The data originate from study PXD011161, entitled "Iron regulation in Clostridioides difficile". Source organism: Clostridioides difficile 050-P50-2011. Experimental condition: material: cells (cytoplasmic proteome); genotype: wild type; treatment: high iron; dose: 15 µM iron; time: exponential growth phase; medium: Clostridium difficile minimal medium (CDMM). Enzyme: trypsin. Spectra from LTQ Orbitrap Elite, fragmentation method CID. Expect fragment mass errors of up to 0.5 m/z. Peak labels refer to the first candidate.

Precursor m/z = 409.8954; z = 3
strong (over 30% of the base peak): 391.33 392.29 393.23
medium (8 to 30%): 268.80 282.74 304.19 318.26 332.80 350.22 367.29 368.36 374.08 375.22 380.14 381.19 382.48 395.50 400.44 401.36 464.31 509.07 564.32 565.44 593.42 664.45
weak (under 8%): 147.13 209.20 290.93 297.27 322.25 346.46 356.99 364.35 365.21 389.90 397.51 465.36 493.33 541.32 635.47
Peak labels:
ion	m/z
y1	147.13
y4	464.31
y5	593.42
y5(2+)	297.27
y6	664.45
y6(2+)	332.80
y7(2+)	368.36
b3	380.14
b4	493.33
b5	564.32
b5(2+)	282.74
b6	635.47
b6(2+)	318.26
b10(2+)	541.32
y4+i	465.36
Proposed sequence: LHELAAEGFIK [0.99]
Mods: none; Molecular formula: C57H90N14O16; Calculated mass: 1226.6659 Da; Intensity explained: 29%; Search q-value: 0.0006; Neutral mass: 1226.664 Da; Order not fixed by the main ion series: L1-E3, G8-I10